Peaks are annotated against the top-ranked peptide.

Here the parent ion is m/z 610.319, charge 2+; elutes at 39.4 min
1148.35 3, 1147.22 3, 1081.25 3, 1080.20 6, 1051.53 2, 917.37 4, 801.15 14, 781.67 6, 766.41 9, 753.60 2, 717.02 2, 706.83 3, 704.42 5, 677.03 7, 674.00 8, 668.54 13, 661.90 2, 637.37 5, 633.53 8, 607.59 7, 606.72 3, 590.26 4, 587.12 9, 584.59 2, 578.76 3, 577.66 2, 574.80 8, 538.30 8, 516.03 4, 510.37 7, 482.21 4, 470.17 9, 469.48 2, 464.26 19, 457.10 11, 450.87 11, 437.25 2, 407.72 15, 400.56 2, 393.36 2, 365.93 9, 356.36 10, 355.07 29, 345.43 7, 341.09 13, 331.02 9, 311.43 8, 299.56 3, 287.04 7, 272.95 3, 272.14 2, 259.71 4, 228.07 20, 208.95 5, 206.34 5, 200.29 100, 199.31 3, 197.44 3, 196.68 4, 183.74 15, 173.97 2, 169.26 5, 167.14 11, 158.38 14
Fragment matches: y3 +YVR (437.25), y4 +T (538.30), y5 +V (637.37), y6 +E (766.41), y9 +DGL (1051.53), y10++ +P (574.80)
Sequence: APDGLEVTYVR (good, 90%)
Modified residues: none | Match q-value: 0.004 | Precursor neutral mass: 1218.623 Da | Stretches of unproven order: D3-L5, Y9-R11

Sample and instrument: In terms of species, the sample is from Bombyx mori. Cleavage enzyme: trypsin. Acquisition instrument: LTQ Orbitrap.